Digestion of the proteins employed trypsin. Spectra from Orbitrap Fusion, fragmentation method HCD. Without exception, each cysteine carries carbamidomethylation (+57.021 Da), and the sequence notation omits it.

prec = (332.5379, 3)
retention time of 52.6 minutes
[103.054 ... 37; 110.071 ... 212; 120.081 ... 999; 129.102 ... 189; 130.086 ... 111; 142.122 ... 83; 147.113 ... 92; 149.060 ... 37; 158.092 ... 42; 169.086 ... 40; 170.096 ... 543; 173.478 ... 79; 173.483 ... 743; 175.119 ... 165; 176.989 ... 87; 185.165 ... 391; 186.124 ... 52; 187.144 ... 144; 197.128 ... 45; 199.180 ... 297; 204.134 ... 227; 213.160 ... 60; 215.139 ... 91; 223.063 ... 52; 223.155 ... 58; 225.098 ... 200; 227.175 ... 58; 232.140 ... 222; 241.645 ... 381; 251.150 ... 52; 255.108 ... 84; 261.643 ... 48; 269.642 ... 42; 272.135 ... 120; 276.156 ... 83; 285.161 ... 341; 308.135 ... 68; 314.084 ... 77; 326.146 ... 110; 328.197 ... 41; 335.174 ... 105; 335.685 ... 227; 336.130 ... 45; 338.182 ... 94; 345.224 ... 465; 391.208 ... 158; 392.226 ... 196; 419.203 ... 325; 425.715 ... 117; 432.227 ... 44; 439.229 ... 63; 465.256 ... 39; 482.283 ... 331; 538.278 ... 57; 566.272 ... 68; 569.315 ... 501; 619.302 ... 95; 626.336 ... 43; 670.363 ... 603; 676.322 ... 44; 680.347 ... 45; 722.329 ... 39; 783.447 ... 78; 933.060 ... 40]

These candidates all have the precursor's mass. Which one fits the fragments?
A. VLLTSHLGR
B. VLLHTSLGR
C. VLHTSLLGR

The answer is A. Matched b and y ions per candidate: 12 for A, 8 for B and 6 for C.

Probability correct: 0.99
Peak annotations:
| m/z | ion |
|---|---|
| 175.119 | y1 |
| 232.140 | y2 |
| 345.224 | y3 |
| 482.283 | y4 |
| 241.645 | y4^2 |
| 569.315 | y5 |
| 285.161 | y5^2 |
| 670.363 | y6 |
| 335.685 | y6^2 |
| 783.447 | y7 |
| 392.226 | y7^2 |
| 213.160 | b2 |
| 158.092 | y1-NH3 |
| 328.197 | y3-NH3 |
| 465.256 | y4-NH3 |
| 276.156 | y5-H2O^2 |
| 185.165 | a2 |
| 187.144 | LT-CO internal |
| 197.128 | LT-H2O internal |
| 199.180 | LL-CO internal |
| 215.139 | LT internal |
| 223.155 | HL-CO internal |
| 225.098 | SH internal |
| 227.175 | LL internal |
| 251.150 | HL internal |
| 308.135 | TSH-H2O internal |
| 326.146 | TSH internal |
| 338.182 | SHL internal |
| 439.229 | LTSH internal |
| 110.071 | immonium H |